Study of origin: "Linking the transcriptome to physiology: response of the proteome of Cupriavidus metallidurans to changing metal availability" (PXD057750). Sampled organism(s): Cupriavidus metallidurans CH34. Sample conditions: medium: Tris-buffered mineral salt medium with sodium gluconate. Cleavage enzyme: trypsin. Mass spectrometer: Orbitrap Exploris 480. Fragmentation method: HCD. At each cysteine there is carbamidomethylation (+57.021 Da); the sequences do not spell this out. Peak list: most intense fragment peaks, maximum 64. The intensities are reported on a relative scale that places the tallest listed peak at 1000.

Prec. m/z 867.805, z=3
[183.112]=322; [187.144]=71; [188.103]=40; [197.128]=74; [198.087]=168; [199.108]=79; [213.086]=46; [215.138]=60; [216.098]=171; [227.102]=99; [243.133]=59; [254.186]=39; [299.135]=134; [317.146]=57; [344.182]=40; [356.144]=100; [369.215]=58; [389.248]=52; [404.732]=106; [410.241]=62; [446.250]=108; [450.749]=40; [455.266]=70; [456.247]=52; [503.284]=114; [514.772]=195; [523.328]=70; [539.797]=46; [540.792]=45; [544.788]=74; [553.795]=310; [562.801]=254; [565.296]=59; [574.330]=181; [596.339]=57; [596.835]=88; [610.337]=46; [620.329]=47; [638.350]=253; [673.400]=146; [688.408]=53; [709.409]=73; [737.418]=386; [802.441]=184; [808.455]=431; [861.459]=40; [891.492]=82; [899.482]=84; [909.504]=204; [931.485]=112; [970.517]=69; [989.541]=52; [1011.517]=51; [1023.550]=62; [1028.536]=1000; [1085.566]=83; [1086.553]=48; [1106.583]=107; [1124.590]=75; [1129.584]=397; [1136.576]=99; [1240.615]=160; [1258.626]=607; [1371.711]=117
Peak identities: 899.48 y8 | 970.52 y9 | 688.41 b7 | 989.54 b10 | 1136.58 b11 | 450.75 b9-H2O^2+ | 891.49 b18-H2O^2+
Potential peptides:
#1 HGPLALVTEAM[Oxidation]PVVTVAPNDALLEK (probable)
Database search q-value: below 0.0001 | Stretches of unproven order: H1-V7, T8-A10, P12-V16, P18-K25